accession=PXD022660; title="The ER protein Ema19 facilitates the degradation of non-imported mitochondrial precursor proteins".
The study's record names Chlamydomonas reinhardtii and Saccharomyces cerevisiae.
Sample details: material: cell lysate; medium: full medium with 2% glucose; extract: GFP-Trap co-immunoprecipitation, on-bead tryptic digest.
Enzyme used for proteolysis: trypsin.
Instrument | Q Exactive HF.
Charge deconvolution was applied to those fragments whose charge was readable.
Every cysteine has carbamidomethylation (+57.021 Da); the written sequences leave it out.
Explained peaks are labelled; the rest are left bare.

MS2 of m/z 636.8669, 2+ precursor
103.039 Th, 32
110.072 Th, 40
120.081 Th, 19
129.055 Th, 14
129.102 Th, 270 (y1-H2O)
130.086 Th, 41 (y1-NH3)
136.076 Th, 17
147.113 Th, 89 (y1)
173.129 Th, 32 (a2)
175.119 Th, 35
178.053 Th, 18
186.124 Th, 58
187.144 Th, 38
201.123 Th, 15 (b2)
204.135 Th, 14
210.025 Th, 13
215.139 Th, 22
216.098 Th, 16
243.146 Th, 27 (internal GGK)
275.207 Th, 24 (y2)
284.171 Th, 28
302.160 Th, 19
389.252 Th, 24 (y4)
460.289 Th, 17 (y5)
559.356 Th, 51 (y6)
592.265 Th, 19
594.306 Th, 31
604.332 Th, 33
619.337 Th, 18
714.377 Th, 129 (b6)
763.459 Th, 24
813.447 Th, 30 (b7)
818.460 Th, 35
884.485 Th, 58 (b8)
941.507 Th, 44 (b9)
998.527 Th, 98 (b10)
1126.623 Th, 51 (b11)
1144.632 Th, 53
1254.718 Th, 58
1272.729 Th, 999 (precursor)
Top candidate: SIREIDVAGGKK (confidence 0.99)
PTMs: none; Chemical formula: C54H97N17O18; Calculated mass: 1271.7197 Da; Mass error: -0.4 ppm; Matched intensity: 75%; Protein: Small ribosomal subunit protein eS7A (RPS7A, P26786); Protein positions: 45-56; Protein's organism: Saccharomyces cerevisiae